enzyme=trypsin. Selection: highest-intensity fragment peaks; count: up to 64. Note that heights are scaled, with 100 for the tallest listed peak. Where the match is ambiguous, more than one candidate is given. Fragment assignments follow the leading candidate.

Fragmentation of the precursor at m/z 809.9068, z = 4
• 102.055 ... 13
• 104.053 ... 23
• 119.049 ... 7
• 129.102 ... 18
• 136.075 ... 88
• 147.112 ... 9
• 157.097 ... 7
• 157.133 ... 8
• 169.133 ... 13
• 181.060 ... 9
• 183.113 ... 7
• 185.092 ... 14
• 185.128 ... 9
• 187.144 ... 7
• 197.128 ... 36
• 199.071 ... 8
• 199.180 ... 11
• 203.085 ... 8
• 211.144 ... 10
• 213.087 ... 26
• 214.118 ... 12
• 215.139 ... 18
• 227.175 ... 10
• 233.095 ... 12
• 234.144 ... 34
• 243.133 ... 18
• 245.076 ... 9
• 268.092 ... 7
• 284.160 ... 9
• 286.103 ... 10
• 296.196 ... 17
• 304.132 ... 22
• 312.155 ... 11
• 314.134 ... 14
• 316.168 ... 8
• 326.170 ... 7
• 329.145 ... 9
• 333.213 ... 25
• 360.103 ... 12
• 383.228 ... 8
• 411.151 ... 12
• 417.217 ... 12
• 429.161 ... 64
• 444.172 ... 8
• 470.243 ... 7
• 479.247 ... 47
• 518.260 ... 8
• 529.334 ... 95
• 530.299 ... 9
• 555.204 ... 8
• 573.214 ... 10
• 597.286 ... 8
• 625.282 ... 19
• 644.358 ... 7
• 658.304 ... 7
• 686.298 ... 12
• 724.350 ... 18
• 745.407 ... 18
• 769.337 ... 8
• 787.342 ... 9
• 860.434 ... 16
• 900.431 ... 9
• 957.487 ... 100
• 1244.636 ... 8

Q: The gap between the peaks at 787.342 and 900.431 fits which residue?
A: The residue matching the gap of 113.089 is leucine or isoleucine (L/I), residue mass 113.084.

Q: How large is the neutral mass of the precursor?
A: 3235.598 Da, from (m/z − 1.00728) × 4.

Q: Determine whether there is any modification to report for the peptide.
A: No, none.

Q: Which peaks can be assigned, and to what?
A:
m/z 147.11: y1
m/z 234.14: y2
m/z 333.21: y3
m/z 529.33: y5
m/z 644.36: y6
m/z 745.41: y7
m/z 860.43: y8
m/z 957.49: y9
m/z 479.25: y9^2
m/z 1244.64: y12
m/z 214.12: b3
m/z 329.15: b4
m/z 444.17: b5
m/z 573.21: b6
m/z 686.30: b7
m/z 787.34: b8
m/z 900.43: b9
m/z 129.10: y1-H2O
m/z 470.24: y9-H2O^2
m/z 555.20: b6-H2O
m/z 769.34: b8-H2O
m/z 658.30: a7
m/z 157.10: internal GV
m/z 157.13: internal AL-CO
m/z 169.13: internal PV-CO
m/z 185.09: internal PD-CO
m/z 185.13: internal AL
m/z 187.14: internal IT-CO
m/z 197.13: internal PV
m/z 199.18: internal LL-CO
m/z 203.09: internal MA
m/z 211.14: internal LP
m/z 213.09: internal PD
m/z 215.14: internal IT
m/z 227.18: internal LL
m/z 233.10: internal TM
m/z 243.13: internal EI
m/z 245.08: internal DE
m/z 296.20: internal PVV
m/z 304.13: internal TMA
m/z 312.16: internal DPV
m/z 314.13: internal PDT
m/z 316.17: internal MAL
m/z 326.17: internal LPD
m/z 360.10: internal DDE
m/z 383.23: internal PVVS
m/z 417.22: internal ITMA
m/z 429.16: internal PDTD
m/z 625.28: internal PDTDPV
m/z 102.06: immonium E
m/z 104.05: immonium M
m/z 136.08: immonium Y

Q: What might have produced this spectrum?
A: GGVDDEITLSAYITMALLESSLPDTDPVVSK
Probability correct: 0.99
Next best: none

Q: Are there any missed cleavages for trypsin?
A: There are none.

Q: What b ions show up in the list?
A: b3, b4, b5, b6, b7, b8 and b9.

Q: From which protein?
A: Alpha-1-inhibitor 3 (A1i3, P14046), residues 1096 to 1126 (other genes whose proteins hold it: 2).